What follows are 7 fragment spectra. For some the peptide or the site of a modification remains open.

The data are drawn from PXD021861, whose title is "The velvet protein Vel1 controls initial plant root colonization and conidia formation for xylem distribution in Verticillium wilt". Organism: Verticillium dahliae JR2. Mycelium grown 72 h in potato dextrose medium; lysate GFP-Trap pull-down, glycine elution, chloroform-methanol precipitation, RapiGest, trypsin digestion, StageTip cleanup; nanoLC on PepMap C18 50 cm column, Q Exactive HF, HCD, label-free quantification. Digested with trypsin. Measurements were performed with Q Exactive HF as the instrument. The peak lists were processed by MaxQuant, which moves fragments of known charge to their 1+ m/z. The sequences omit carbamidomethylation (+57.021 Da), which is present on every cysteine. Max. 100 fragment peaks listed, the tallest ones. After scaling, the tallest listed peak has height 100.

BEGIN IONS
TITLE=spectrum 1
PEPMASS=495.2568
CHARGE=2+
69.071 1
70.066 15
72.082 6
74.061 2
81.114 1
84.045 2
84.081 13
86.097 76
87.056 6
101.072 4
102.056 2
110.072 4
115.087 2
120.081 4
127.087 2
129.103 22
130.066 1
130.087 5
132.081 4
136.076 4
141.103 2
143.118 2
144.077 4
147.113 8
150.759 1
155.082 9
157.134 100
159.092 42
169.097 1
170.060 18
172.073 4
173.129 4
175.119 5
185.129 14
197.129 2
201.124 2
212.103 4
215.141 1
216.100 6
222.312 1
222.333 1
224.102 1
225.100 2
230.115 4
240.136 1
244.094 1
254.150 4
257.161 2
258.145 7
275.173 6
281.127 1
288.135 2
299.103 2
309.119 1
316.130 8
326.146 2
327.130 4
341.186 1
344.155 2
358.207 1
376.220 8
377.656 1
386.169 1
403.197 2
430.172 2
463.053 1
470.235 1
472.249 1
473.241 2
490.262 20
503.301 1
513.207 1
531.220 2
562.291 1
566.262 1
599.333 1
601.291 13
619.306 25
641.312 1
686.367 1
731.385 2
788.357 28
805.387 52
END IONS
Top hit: AIWENTQK (prob. 0.98)
What each peak is: 74.061 -> immonium T, 84.045 -> immonium E-H2O, 84.081 -> immonium K-NH3, 86.097 -> immonium L/I, 87.056 -> immonium N, 101.072 -> immonium Q, 102.056 -> immonium E, 129.103 -> y1-H2O, 130.087 -> y1-NH3, 147.113 -> y1, 157.134 -> a2, 159.092 -> immonium W, 185.129 -> b2, 212.103 -> internal TQ-H2O, 216.100 -> internal NT, 230.115 -> internal TQ, 244.094 -> internal EN, 257.161 -> y2-H2O, 258.145 -> y2-NH3, 275.173 -> y2, 288.135 -> internal WE-CO, 316.130 -> internal WE, 326.146 -> internal NTQ-H2O, 344.155 -> internal NTQ, 358.207 -> y3-H2O, 376.220 -> y3, 403.197 -> y6²⁺, 430.172 -> internal WEN, 472.249 -> y4-H2O, 473.241 -> y4-NH3, 490.262 -> y4, 531.220 -> internal WENT, 601.291 -> y5-H2O, 619.306 -> y5, 788.357 -> y6-NH3, 805.387 -> y6

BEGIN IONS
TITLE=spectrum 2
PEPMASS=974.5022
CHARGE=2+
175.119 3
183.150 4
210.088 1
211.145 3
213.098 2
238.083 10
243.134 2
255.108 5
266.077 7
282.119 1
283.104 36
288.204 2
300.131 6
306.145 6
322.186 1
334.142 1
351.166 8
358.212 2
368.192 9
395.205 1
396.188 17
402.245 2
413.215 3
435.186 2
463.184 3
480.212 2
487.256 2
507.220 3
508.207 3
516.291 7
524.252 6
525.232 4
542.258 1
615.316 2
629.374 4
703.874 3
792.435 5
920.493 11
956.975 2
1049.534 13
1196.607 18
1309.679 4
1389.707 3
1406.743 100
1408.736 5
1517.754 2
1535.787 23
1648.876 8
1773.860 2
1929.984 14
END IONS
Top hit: unknown

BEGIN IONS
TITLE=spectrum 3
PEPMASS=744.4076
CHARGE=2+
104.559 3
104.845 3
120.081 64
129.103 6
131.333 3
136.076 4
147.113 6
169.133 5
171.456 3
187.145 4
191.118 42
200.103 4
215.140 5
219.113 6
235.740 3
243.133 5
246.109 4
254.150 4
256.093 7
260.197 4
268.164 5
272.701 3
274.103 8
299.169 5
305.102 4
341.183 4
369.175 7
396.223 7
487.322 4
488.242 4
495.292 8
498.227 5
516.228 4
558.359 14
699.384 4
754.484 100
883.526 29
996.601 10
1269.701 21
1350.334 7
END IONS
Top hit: no confident match

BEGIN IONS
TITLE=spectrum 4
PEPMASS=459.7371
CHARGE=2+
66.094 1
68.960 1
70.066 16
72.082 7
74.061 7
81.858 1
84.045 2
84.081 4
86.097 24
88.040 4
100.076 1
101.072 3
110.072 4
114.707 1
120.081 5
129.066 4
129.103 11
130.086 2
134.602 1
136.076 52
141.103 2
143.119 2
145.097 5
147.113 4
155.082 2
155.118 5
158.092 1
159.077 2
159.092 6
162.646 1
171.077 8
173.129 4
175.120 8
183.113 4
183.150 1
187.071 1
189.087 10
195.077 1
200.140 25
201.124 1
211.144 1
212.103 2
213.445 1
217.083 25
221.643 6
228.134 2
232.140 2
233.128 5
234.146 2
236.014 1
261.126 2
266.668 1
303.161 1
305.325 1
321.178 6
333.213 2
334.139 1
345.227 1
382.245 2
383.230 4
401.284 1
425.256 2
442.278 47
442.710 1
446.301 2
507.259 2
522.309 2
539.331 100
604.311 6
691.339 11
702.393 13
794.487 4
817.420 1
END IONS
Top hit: NISPWSSK (prob. 0.90)
What each peak is: 70.066 -> immonium P, 84.081 -> immonium K-NH3, 86.097 -> immonium L/I, 129.103 -> y1-H2O, 130.086 -> y1-NH3, 147.113 -> y1, 159.092 -> immonium W, 200.140 -> a2, 228.134 -> b2, 234.146 -> y2, 321.178 -> y3, 507.259 -> y4, 604.311 -> y5, 691.339 -> y6

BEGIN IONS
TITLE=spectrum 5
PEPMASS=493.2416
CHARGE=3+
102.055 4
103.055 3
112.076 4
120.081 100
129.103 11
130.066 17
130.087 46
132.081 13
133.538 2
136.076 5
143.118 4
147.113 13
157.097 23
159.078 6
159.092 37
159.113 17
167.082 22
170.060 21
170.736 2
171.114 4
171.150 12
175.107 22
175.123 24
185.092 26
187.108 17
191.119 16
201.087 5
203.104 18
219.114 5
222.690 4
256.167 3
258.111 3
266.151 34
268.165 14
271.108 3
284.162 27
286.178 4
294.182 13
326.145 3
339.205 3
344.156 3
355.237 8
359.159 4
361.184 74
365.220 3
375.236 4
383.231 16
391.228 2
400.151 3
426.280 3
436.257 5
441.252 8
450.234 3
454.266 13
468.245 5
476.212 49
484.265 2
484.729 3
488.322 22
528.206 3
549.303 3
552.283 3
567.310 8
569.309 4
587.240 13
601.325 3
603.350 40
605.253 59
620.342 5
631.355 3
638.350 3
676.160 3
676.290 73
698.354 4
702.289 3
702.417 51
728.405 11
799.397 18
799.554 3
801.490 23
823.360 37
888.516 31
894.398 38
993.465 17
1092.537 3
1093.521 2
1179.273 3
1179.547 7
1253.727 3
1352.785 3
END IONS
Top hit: no reliable match

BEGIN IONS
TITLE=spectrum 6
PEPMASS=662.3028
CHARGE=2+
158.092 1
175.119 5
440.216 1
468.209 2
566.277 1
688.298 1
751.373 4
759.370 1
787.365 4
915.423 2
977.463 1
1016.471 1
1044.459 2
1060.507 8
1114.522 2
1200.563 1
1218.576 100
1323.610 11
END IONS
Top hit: not identified

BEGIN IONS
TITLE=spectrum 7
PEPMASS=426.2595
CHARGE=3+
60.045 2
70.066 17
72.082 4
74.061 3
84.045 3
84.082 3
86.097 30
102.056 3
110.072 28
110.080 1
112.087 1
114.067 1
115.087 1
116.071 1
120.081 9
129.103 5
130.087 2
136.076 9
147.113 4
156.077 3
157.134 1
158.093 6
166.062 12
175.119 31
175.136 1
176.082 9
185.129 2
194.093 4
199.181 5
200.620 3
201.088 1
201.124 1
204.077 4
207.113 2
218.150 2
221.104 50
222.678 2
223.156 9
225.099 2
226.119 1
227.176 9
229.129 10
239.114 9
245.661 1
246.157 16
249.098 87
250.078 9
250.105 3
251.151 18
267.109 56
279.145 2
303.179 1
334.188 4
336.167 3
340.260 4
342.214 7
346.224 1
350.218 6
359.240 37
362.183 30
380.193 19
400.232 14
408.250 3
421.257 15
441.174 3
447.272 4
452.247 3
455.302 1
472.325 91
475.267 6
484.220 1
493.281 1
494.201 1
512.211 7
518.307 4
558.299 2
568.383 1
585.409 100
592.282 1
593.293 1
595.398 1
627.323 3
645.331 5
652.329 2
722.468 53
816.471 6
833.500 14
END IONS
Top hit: unassigned